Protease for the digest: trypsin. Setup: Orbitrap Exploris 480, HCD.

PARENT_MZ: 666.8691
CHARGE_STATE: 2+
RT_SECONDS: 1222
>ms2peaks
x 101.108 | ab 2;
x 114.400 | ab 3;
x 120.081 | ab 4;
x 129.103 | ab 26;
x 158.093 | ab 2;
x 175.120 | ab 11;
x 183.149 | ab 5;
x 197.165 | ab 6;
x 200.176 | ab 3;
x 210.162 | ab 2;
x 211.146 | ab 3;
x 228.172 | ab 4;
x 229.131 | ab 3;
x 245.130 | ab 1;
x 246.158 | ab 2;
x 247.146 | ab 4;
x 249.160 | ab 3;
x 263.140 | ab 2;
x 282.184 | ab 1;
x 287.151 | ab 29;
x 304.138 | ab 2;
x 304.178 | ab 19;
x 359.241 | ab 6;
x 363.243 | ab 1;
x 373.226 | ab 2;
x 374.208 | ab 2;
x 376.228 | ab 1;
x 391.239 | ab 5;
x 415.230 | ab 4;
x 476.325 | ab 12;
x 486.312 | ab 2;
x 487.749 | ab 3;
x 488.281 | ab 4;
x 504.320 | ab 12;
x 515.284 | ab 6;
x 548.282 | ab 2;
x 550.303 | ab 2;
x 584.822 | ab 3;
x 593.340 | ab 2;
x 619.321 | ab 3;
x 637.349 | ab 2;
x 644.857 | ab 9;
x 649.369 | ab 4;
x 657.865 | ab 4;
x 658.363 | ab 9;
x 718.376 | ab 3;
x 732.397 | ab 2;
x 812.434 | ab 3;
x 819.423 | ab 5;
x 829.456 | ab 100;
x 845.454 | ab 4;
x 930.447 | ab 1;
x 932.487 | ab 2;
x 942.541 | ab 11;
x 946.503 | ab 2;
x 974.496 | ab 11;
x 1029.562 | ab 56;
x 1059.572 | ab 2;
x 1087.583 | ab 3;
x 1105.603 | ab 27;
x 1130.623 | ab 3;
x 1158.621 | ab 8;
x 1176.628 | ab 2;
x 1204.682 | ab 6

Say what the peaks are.
- imm F, 120.081
- y1-NH3, 158.093
- y1, 175.120
- int PL-CO, 183.149
- int PL, 211.146
- y2-NH3, 229.131
- y2, 246.158
- b2-NH3, 287.151
- b2, 304.178
- y3, 359.241
- b8^2, 487.749
- y4, 488.281
- y9^2, 515.284
- y10-NH3^2, 584.822
- y10^2, 593.340
- prec-H2O^2, 657.865
- y6, 718.376
- y7, 819.423
- b7, 845.454
- a8, 946.503
- b8, 974.496
- y9, 1029.562
- b9, 1087.583
- a10, 1130.623
- b10, 1158.621

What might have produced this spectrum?
FRPLTTEEIAR (0.99)
Probable co-eluting peptide: KVYIPLASTANR (2+, m/z 666.89): b2 228.172, b4 504.320, y5 548.282, y6 619.321, y8 829.456, y9 942.541, y10 1105.603